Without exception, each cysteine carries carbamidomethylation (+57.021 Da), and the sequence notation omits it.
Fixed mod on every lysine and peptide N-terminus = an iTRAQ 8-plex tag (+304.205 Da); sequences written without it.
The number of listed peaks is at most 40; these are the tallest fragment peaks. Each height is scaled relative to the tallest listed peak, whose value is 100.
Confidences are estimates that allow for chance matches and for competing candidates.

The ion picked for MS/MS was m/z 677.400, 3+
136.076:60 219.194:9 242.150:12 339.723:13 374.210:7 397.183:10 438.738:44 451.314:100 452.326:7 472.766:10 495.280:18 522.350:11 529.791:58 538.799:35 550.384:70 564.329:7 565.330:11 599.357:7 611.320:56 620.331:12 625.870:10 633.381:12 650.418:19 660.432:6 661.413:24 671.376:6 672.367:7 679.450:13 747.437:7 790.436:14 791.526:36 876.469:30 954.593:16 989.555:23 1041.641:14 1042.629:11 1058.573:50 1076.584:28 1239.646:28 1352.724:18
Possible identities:
#1 SQINELSYLQVK | confident
Modified residues: only the fixed ones | Chemical formula: C77[13C]14H152N22[15N]2O27 | Monoisotopic mass: 2029.1669 Da | Cleavages seen: 9 of 11 | Observed mass: 2029.178 Da | Residues the ladder does not order: S1-I3
Annotated peaks:
ion	m/z
imm. Y	136.076
QI internal	242.150
y(3)++	339.723
y(1)+	451.314
y(2)+	550.384
b(3)+	633.381
y(3)-H2O+	660.432
y(3)-NH3+	661.413
b(4)+	747.437
y(4)+	791.526
b(5)+	876.469
y(5)+	954.593
b(6)+	989.555
y(6)+	1041.641
b(7)-H2O+	1058.573
b(7)+	1076.584
b(8)+	1239.646
b(9)+	1352.724

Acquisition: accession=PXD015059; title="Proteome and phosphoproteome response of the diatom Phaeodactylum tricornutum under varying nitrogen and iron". The biological material was derived from Phaeodactylum tricornutum. Digest: trypsin. MS/MS acquired on LTQ Orbitrap Velos.